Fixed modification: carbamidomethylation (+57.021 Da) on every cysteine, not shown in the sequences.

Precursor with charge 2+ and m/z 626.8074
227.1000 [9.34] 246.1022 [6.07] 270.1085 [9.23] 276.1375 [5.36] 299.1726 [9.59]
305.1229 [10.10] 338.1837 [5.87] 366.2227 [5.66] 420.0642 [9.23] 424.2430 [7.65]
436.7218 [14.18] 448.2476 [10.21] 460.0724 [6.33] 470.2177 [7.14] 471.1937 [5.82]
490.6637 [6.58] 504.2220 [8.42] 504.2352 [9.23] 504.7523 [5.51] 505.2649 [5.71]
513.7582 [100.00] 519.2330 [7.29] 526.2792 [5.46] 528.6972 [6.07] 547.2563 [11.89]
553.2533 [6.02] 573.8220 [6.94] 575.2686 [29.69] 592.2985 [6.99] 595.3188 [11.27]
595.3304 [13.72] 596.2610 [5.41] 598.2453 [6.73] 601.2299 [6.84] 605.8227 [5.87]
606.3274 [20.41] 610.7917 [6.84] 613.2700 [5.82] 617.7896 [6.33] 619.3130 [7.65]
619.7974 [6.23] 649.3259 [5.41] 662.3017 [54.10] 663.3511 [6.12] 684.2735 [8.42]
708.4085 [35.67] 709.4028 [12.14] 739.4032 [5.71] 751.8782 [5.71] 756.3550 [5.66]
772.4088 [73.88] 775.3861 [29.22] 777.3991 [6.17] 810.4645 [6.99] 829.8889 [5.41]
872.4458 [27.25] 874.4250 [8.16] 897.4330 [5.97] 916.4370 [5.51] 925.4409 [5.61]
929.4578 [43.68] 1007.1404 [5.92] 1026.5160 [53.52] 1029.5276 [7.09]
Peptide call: PEPGPLSAAEER
Conf.: 0.99
PTMs: none
Formula: C53H85N15O20
Calculated monoisotopic mass: 1251.6095 Da
Precursor mass error: -7.4 ppm
Explained intensity: 40%
Bonds covered: 7 of 11
Measured neutral mass: 1251.600 Da
Termini: one end was not made by the enzyme
Fragment ions: 227.1000 = b2, 436.7218 = y8 2+, 504.2352 = y4, 504.7523 = y10-H2O 2+, 513.7582 = y10 2+, 575.2686 = y5, 662.3017 = y6, 775.3861 = y7, 929.4578 = y9, 1026.5160 = y10

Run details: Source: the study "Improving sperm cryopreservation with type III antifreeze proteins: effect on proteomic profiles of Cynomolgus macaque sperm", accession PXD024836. The sample: organism: Macaca fascicularis; material: sperm. Enzyme: trypsin. MS instrument: timsTOF Pro.